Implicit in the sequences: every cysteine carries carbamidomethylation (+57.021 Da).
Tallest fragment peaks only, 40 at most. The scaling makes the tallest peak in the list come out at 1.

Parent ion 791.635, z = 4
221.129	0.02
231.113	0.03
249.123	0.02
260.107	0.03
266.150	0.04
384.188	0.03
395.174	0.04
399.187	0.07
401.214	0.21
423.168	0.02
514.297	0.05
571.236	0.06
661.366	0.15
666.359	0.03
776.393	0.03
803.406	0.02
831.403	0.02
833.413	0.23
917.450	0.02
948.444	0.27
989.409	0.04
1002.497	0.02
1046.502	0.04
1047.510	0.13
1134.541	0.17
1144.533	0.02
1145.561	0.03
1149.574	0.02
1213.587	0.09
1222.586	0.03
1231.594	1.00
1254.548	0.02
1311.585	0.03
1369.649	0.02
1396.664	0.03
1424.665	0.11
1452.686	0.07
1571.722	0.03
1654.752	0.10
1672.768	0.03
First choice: AMGYSVENHPPAGLFTFIPSVDGDFIPER
ID confidence: high
Calculated monoisotopic mass: 3162.5121 Da
Explained intensity: 92%
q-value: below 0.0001
From protein: Carboxylesterase type B domain-containing protein (SMACR_05619, A0A8S8ZQJ7)
Protein positions: 326-354
Protein's organism: Sordaria macrospora
Measured neutral mass: 3162.511 Da
Residues whose order the peaks leave open: A1-G3, S5-E7, N8-H9, P10-A12, F17-I18, P27-R29
Identified fragments: 221.129 [internal-FT-CO] | 231.113 [internal-FT-H2O] | 249.123 [internal-FT] | 260.107 [b3+] | 266.150 [internal-PPA] | 384.188 [y3-NH3+] | 395.174 [a4+] | 399.187 [internal-PSVD] | 401.214 [y3+] | 423.168 [b4+] | 514.297 [y4+] | 571.236 [internal-PSVDGD] | 661.366 [y5+] | 776.393 [y6+] | 833.413 [y7+] | 948.444 [y8+] | 989.409 [b9+] | 1047.510 [y9+] | 1134.541 [y10+] | 1213.587 [y22++] | 1231.594 [y11+] | 1254.548 [b12+] | 1311.585 [b13+] | 1396.664 [a14+] | 1424.665 [b14+] | 1452.686 [y26++] | 1571.722 [b15+] | 1654.752 [b16-H2O+] | 1672.768 [b16+]

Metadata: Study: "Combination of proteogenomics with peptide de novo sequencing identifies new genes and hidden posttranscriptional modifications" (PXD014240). The sample is from Sordaria macrospora. Experimental condition: strain: R19027 (wild type); genotype: wild type; genome: PRJNA391581; material: mycelium; time: 7 days; medium: BMM liquid medium; method: trypsin digestion, pH 8. The protease here was trypsin.